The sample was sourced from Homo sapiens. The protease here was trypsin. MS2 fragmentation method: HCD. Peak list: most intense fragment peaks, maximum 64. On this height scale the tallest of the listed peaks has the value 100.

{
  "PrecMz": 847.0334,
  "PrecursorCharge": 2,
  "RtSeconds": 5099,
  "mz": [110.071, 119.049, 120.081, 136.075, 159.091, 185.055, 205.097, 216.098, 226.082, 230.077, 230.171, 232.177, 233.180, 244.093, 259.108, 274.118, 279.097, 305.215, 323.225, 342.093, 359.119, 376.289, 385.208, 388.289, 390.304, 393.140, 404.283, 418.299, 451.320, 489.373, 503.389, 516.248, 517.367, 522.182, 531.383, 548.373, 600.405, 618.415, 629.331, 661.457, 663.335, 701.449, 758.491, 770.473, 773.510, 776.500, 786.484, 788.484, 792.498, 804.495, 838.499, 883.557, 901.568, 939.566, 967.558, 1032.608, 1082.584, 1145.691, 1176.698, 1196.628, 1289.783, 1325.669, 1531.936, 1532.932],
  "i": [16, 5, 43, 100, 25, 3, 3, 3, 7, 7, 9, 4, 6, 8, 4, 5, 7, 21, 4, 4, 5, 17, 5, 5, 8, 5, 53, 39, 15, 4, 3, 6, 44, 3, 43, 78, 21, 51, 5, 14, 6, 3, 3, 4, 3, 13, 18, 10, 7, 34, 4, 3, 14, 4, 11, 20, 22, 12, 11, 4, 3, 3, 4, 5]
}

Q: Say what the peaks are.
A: cleaved tag at 305.22, a1 at 376.29, int(LPSS) at 385.21, b1 at 404.28, y1 at 451.32, a2 at 489.37, int(PSSLM) at 516.25, b2 at 517.37, y2 at 548.37, int(PSSLML) at 629.33, y3 at 661.46, b4 at 701.45, b5-H2O at 770.47, b5 at 788.48, y4 at 792.50, b6-H2O at 883.56, b6 at 901.57, b7 at 1032.61, b8 at 1145.69, y8 at 1176.70, y9 at 1289.78

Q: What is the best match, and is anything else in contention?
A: {"(tmtpro)-VLPSSLMLPK(tmtpro)": "firm, 99%"}

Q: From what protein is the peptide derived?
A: Citramalyl-CoA lyase, mitochondrial (CLYBL, Q8N0X4), residues 128 to 137.